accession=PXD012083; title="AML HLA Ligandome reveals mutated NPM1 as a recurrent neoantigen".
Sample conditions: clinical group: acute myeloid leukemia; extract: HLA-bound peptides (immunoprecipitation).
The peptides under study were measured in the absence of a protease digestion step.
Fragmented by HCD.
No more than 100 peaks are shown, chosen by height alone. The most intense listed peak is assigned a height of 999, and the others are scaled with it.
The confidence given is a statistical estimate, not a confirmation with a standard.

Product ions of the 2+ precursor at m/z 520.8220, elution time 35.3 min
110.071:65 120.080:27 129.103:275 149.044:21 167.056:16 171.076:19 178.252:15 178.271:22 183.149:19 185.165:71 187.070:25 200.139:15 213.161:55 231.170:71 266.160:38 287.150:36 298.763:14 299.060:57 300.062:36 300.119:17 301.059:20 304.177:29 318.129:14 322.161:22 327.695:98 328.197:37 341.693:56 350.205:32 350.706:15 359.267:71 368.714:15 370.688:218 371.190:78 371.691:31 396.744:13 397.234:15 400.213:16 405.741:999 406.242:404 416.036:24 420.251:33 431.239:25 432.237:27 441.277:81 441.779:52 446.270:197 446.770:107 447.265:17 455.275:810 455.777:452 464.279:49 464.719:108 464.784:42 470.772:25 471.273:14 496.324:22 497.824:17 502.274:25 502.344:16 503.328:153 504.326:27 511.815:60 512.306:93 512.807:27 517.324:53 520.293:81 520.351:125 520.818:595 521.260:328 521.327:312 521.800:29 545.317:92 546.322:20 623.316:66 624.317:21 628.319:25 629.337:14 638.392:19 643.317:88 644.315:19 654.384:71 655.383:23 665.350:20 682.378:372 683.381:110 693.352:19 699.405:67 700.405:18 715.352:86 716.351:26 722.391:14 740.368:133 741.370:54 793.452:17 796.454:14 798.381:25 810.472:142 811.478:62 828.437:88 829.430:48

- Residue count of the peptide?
  It contains 8 residues.

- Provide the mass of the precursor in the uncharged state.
  A neutral mass of 1039.629 Da follows from (m/z − 1.00728) × 2.

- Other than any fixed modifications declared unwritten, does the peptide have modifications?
  None.

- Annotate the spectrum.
  Imm-H = 110.07, Imm-F = 120.08, y2-H2O+ = 213.16, y2+ = 231.17, internal-HK = 266.16, b2-NH3+ = 287.15, b2+ = 304.18, b5++ = 341.69, y3+ = 359.27, b6++ = 405.74, b6++ M+1 = 406.24, b3+ = 432.24, b7-H2O++ = 446.27, b7-H2O++ M+1 = 446.77, b7++ = 455.28, b7++ M+1 = 455.78, y4+ = 496.32, precursor-H2O++ = 511.82, precursor-NH3++ = 512.31, precursor-NH3++ M+1 = 512.81, a4+ = 517.32, precursor++ = 520.82, b4+ = 545.32, b4+ M+1 = 546.32, a5+ = 654.38, a5+ M+1 = 655.38, b5-NH3+ = 665.35, b5+ = 682.38, b5+ M+1 = 683.38, b6-NH3+ = 793.45, b6+ = 810.47, b6+ M+1 = 811.48

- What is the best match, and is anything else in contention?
  FRQIHKVL
Est. probability: 0.98